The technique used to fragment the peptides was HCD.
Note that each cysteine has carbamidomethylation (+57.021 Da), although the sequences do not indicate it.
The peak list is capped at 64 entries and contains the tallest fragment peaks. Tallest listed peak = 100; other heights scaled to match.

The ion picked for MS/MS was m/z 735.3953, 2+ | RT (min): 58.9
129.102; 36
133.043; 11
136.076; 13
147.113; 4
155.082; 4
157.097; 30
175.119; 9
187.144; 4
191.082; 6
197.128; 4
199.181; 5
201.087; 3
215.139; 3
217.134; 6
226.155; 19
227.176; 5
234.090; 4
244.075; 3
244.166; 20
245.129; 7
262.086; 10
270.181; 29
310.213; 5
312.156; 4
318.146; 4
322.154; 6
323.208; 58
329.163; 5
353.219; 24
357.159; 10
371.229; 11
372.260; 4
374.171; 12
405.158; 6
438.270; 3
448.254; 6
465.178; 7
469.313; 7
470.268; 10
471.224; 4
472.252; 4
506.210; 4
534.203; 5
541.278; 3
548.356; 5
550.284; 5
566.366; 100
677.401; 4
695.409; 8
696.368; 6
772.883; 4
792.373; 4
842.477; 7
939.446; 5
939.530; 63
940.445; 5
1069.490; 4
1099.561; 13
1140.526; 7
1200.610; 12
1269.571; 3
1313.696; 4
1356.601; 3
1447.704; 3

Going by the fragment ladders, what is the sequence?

The uncharged mass of the precursor at m/z 735.3953 (2+) is 1468.776 Da.

For the y series, read from the C-terminus and start from water plus a proton (19.018):
y1 147.113: +128.095 = K
y2 244.166: +97.053 = P
y3 372.260: +128.094 = K
y4 469.313: +97.053 = P
y5 566.366: +97.053 = P
y6 695.409: +129.043 = E
y7 842.477: +147.068 = F
y8 939.530: +97.053 = P
y9 1099.561: +160.031 = C(+57.02)
y10 1200.610: +101.049 = T
y11 1313.696: +113.086 = L/I
From the last y ion to the intact peptide (MH+): 156.09 = maybe R, or G + V; order not shown

In the b series, reading runs from the N-terminus and begins at a proton (1.007):
b? 157.097: +156.090 = maybe R, or G + V; order not shown
b? 270.181: +113.084 = L/I
b? 371.229: +101.048 = T

These steps get as far as [156.090 Da]LTCPFEPPKPK, leaving the gaps open. L = Leu or Ile.

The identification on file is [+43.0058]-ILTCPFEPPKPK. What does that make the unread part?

156.090: [+43.0058]-I, 156.090 by calculation
Calculated mass 1468.775 Da; observed 1468.776 Da.

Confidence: near certain
Fragment matches: 566.366: y5; 939.530: y8; 323.208: int. PPK; 129.102: a1; 157.097: b1; 270.181: b2; 353.219: b3-18; 244.166: y2; 226.155: y2-18; 1099.561: y9; 1200.610: y10; 374.171: int. PFE; 133.043: immonium C(cam); 371.229: b3; 470.268: y8^2; 262.086: int. TC; 695.409: y6; 469.313: y4; 245.129: int. PF; 842.477: y7; 217.134: int. PF-28; 696.368: int. PFEPPK; 405.158: int. CPF; 534.203: int. CPFE; 550.284: y9^2; 147.113: y1; 471.224: int. PFEP; 677.401: y6-18; 506.210: int. TCPF; 234.090: int. TC-28; 372.260: y3; 1313.696: y11; 197.128: int. LT-18; 187.144: int. LT-28; 215.139: int. LT; 541.278: y9-18^2; 244.075: int. TC-18